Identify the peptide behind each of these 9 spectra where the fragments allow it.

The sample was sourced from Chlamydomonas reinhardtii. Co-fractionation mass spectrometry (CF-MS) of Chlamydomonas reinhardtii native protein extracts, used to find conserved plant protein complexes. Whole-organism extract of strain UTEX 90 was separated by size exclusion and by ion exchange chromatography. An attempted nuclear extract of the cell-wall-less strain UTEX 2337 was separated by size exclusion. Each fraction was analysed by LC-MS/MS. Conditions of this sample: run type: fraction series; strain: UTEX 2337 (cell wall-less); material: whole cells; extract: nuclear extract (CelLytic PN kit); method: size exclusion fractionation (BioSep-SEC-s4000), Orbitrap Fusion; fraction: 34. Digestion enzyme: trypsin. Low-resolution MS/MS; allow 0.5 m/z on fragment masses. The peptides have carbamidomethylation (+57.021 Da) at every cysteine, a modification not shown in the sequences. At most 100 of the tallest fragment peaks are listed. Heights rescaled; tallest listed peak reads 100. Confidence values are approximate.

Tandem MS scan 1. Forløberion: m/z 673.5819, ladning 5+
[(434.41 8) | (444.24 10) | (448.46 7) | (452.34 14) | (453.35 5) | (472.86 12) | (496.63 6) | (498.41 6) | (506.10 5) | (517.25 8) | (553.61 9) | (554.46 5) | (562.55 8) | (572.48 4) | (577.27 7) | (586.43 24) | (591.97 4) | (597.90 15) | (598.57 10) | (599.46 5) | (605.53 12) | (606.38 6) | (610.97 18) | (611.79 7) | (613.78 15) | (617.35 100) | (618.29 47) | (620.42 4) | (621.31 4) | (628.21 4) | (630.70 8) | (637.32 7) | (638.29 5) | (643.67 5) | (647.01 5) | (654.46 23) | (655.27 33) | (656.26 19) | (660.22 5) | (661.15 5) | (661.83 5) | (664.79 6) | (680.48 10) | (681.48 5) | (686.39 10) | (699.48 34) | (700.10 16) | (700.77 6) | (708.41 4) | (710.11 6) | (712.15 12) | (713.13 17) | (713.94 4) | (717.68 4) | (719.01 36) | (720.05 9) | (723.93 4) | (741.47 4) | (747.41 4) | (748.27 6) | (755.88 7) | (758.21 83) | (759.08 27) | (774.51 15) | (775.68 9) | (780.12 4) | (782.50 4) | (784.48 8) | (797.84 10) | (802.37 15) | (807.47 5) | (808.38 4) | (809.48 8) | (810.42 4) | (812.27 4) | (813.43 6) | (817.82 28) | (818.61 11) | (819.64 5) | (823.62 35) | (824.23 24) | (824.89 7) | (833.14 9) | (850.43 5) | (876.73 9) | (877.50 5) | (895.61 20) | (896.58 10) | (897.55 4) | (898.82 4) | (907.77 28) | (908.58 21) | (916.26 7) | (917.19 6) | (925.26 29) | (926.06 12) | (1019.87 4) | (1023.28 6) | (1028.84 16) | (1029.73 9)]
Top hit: TGADVKPLLPVKVPVPSDIEIAQSVEPVHISK via the M+1 peak
Chance of being right: 99%
Fragment assignments: {"680.48": "y6", "809.48": "y7", "719.01": "y13++", "833.14": "y15++", "876.73": "y16++", "925.26": "y17++", "617.35": "y17+++", "823.62": "y23+++", "444.24": "b5", "782.50": "b8", "895.61": "b9", "907.77": "b18++", "1028.84": "b20++", "758.21": "b15++ or y21+++", "681.48": "y6 isotope", "810.42": "y7 isotope", "896.58": "b9 isotope"}

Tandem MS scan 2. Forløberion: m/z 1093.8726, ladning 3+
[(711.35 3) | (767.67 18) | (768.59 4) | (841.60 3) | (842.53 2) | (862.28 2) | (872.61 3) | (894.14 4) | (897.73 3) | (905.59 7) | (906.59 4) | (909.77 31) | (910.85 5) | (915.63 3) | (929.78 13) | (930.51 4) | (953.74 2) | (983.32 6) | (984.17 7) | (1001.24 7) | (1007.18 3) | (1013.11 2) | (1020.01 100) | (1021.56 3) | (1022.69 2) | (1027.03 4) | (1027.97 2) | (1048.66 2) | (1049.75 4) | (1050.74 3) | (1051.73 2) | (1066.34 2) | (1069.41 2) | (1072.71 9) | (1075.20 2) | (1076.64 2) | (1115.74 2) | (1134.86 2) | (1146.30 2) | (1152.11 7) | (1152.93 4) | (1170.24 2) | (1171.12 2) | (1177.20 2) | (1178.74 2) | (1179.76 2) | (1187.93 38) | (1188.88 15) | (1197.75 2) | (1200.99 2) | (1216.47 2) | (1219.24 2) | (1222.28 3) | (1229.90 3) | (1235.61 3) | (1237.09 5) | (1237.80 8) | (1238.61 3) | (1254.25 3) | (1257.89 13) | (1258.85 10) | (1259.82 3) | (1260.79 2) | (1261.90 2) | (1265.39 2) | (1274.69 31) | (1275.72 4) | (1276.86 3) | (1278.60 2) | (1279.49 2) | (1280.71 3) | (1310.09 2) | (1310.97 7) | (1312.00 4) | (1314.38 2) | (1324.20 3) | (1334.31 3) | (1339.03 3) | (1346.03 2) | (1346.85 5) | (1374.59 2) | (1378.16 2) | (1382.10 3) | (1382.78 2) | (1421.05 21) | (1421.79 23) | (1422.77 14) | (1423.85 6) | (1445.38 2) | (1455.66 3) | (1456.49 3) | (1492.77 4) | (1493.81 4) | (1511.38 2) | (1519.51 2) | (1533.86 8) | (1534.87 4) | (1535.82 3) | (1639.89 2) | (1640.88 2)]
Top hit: LKQFAAM[Oxidation]VPPQ[Deamidated]HAGFFAPCDYLLQAAASGR
Chance of being right: 40%
Also possible: LKQFAAM[Oxidation]VPPQHAGFFAPCDYLLQAAASGR via the M+1 peak 40%; LKQFAAM[Oxidation]VPPQHAGFFAPCDYLLQ[Deamidated]AAASGR 5%; another sequence or form 15%
The 1 Da shift has two readings: isotope or deamidation.
Fragment assignments (best match): {"1421.79": "y13", "1492.77": "y14", "1639.89": "y15", "1187.93": "y22++", "905.59": "b8", "929.78": "b17++", "906.59": "b8 isotope", "1422.77": "y13 isotope"}

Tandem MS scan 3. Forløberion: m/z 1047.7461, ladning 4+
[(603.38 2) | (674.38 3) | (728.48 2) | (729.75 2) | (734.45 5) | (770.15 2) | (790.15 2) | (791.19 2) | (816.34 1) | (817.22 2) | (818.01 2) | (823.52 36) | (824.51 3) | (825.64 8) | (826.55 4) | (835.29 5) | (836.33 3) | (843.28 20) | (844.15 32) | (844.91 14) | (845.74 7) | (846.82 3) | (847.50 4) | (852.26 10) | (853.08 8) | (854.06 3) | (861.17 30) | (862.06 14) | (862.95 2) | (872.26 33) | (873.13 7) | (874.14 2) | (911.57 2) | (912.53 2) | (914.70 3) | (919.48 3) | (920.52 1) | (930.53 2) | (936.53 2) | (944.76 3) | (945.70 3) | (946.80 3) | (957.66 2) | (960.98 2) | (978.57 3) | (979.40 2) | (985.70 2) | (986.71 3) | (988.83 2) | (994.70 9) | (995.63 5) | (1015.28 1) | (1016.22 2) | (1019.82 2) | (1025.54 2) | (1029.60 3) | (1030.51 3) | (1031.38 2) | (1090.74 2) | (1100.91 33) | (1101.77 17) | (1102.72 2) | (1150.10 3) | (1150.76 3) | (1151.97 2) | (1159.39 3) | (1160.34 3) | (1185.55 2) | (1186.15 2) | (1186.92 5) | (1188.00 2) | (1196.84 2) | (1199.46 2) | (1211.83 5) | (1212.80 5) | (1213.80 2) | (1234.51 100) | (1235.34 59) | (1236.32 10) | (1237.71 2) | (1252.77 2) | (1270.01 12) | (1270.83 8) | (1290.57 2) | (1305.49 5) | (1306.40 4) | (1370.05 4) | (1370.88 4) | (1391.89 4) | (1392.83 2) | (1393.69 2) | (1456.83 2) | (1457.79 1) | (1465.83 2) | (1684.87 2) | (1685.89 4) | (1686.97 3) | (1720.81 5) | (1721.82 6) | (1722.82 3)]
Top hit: HGYVNGYQQPSSMEAAPAVPQFGGQTINTTTAHQWGISR via the M+1 peak
Chance of being right: 50%
Also possible: HGYVNGYQQPSSMEAAPAVPQFGGQTIN[Deamidated]TTTAHQWGISR 25%; HGYVNGYQQPSSMEAAPAVPQFGGQ[Deamidated]TINTTTAHQWGISR 5%; another sequence or form 20%
The 1 Da shift has two readings: isotope or deamidation.
Fragment assignments (best match): {"1100.91": "y20++", "1150.10": "y21++", "1234.51": "y23++", "823.52": "y23+++", "1270.01": "y24++", "919.48": "b8", "825.64": "b15++", "1720.81": "b16", "861.17": "b16++", "994.70": "b19++", "1030.51": "b9-NH3", "920.52": "b8 isotope", "1031.38": "b9-NH3 isotope", "1721.82": "b16 isotope"}

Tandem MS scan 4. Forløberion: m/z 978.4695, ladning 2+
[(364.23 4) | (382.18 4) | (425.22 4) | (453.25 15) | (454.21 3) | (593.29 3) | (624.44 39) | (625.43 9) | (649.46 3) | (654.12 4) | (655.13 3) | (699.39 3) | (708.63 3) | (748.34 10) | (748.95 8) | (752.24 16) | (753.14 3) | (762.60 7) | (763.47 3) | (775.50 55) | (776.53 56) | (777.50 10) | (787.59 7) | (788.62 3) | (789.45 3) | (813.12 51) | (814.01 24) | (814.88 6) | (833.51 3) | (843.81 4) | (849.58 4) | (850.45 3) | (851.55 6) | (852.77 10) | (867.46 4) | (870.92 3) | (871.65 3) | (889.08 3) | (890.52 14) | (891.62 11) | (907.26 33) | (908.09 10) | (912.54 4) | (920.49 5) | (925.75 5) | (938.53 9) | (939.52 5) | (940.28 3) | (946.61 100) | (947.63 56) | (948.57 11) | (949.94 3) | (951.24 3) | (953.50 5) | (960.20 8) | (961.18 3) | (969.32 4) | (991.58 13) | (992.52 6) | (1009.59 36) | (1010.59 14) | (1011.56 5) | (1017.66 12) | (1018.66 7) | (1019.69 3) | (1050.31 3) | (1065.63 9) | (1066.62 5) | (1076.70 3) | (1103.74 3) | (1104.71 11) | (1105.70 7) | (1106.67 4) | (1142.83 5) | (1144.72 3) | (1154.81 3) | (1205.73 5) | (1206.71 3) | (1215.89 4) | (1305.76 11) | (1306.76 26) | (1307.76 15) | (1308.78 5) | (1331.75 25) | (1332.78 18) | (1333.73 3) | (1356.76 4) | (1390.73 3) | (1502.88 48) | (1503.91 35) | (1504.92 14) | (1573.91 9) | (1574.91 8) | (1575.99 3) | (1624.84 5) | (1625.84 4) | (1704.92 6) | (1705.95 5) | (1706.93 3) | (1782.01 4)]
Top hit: none found

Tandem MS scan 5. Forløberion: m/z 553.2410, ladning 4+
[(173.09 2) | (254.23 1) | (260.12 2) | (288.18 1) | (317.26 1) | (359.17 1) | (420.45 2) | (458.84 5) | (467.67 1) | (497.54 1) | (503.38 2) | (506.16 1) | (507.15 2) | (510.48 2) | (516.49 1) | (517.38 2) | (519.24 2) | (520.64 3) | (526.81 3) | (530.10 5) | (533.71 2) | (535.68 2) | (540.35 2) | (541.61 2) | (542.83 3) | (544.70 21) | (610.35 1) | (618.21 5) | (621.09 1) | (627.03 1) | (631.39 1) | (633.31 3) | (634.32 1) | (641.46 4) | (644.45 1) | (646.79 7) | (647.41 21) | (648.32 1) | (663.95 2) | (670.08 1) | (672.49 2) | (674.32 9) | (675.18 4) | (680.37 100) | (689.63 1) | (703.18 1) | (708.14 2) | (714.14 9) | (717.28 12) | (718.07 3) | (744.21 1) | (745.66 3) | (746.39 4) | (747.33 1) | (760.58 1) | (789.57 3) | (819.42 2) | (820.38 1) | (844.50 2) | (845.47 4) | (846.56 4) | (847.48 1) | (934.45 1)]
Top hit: ATVSGDHWDHGLN[Deamidated]GENWEGK
Chance of being right: 90%
Also possible: ATVSGDHWDHGLNGEN[Deamidated]WEGK 5%
The fragments leave the site open.
Fragment assignments (best match): {"633.31": "y5", "647.41": "y17+++", "680.37": "y18+++", "714.14": "y19+++", "173.09": "b2", "789.57": "b15++", "544.70": "b10-H2O++", "674.32": "y18-H2O+++ or y18-NH3+++", "634.32": "y5 isotope"}

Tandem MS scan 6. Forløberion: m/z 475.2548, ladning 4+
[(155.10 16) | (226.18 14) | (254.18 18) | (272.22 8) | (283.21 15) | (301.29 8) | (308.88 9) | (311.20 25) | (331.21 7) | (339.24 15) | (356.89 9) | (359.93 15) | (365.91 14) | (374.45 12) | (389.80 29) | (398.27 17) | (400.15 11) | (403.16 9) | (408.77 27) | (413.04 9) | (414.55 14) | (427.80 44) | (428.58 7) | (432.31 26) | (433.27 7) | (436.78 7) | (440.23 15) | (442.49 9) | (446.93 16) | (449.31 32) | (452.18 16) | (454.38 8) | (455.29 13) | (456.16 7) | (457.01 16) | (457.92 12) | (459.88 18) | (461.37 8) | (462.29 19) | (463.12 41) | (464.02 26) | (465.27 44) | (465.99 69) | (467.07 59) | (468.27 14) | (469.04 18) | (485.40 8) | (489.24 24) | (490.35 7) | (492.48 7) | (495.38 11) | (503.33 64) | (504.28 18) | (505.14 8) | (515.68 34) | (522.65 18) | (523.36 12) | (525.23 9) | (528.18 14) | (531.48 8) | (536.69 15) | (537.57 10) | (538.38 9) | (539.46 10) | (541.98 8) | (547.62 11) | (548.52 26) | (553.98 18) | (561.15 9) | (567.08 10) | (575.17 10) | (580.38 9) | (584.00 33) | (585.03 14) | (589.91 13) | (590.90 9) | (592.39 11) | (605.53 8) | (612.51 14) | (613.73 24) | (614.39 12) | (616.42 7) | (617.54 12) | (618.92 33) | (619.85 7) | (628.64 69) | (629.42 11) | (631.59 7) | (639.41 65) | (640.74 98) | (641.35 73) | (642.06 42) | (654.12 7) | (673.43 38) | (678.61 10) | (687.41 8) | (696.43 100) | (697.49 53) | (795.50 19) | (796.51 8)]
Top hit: RPTPAHSPPPGAGGLATSPK via the M+2 peak
Chance of being right: 99%
Fragment assignments: {"331.21": "y3", "432.31": "y4", "503.33": "y5", "616.42": "y6", "673.43": "y7", "618.92": "y14++", "687.41": "y15++", "254.18": "b2", "452.18": "b4", "523.36": "b5", "374.45": "b7++", "584.00": "b12++", "612.51": "b13++", "640.74": "b14++", "427.80": "b14+++", "485.40": "y5-H2O", "226.18": "a2 or y2-H2O", "548.52": "b11++ or y18+++", "433.27": "y4 isotope", "504.28": "y5 isotope"}

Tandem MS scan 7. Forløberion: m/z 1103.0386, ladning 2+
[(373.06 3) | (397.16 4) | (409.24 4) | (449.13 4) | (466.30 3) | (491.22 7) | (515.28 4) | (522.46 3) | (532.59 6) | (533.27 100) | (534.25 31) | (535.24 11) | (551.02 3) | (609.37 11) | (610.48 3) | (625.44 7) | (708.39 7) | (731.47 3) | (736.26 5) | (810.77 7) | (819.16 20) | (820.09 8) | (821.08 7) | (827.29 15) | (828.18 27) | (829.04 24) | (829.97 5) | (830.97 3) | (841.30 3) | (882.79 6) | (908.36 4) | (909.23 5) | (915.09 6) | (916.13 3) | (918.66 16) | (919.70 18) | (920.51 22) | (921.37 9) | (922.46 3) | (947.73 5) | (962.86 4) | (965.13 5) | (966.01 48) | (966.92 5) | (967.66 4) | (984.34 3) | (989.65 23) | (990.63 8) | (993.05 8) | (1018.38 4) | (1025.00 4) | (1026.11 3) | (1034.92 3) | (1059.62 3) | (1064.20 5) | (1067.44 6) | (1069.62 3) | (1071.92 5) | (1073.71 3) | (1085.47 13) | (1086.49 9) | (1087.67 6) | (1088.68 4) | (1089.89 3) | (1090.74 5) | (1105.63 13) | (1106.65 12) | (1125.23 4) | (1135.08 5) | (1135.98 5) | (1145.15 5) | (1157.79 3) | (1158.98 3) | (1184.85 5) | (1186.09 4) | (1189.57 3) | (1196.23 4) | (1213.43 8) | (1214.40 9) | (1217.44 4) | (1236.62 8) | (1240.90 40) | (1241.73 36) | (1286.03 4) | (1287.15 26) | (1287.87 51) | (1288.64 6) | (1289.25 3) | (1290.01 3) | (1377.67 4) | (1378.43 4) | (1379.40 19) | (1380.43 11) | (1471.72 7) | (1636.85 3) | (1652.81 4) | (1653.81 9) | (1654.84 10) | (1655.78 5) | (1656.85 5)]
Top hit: not identified

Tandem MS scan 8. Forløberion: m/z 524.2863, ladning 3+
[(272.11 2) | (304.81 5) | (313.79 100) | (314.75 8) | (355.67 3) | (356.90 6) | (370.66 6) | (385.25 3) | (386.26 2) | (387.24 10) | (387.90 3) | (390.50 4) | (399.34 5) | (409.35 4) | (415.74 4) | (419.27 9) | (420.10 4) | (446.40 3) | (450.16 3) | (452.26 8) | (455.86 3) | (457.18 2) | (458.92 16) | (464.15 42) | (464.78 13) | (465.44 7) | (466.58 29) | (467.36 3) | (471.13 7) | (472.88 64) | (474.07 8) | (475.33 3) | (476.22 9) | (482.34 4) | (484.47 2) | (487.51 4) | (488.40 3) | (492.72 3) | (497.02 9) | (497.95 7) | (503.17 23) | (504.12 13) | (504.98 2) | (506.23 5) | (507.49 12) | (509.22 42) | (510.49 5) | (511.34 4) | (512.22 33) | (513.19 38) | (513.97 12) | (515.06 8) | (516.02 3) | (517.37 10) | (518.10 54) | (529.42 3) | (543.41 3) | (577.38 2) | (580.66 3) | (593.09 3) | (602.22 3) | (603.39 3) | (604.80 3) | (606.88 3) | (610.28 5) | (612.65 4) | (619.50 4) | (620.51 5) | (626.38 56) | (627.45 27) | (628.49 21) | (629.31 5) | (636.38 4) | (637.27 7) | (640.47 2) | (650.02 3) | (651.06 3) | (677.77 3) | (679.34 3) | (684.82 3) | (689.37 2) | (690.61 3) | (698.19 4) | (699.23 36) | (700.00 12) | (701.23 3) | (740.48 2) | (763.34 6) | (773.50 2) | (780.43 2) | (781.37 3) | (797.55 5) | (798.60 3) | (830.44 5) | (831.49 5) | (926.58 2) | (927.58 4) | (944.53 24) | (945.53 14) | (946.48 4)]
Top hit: QLRDNIGFPGSPLR via the M+1 peak
Chance of being right: 99%
Fragment assignments: {"385.25": "y3", "626.38": "y6", "313.79": "y6++", "773.50": "y7", "387.24": "y7++", "830.44": "y8", "513.19": "b4", "740.48": "b6", "797.55": "b7", "944.53": "b8", "512.22": "b9-H2O++ or y5-NH3", "518.10": "precursor-H2O+++", "798.60": "b7 isotope", "945.53": "b8 isotope"}

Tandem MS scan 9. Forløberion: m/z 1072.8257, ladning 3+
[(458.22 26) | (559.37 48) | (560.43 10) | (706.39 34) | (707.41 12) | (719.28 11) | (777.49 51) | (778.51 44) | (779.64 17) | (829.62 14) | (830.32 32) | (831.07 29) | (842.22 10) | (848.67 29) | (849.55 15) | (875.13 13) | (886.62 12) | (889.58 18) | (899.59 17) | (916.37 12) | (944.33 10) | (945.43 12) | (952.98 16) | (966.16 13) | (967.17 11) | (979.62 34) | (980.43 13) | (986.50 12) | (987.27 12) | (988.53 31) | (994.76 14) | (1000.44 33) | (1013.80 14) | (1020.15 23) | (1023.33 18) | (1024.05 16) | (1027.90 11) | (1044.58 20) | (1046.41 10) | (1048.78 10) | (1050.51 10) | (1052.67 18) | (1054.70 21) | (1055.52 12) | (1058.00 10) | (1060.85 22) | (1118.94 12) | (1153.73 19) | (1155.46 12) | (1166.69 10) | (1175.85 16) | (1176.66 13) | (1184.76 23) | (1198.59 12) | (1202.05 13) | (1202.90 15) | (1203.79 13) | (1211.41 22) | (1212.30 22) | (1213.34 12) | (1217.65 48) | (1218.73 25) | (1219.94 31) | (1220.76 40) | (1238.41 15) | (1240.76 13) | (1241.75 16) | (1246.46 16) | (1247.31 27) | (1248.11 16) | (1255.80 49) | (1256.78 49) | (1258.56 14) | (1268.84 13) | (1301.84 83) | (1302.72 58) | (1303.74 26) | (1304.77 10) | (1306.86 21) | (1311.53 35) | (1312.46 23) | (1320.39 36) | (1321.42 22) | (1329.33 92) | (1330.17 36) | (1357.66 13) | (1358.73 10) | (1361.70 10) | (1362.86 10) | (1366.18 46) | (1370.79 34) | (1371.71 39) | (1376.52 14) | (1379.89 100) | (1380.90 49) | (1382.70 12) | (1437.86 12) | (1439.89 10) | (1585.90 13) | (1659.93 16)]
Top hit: QVSAAHTASSSSSGTGASTSAAASSSMAAFTPVSR via the M+1 peak
Chance of being right: 90%
Fragment assignments: {"458.22": "y4", "559.37": "y5", "706.39": "y6", "777.49": "y7", "1153.73": "y11", "1240.76": "y12", "1382.70": "y14", "1258.56": "b14", "952.98": "b22++", "988.53": "b23++", "1118.94": "b26++", "1184.76": "b27++", "1219.94": "b28++", "1255.80": "b29++", "1329.33": "b30++", "1379.89": "b31++", "1370.79": "b31-H2O++", "979.62": "y9 or y21++", "1311.53": "y13 or y29++", "560.43": "y5 isotope", "707.41": "y6 isotope"}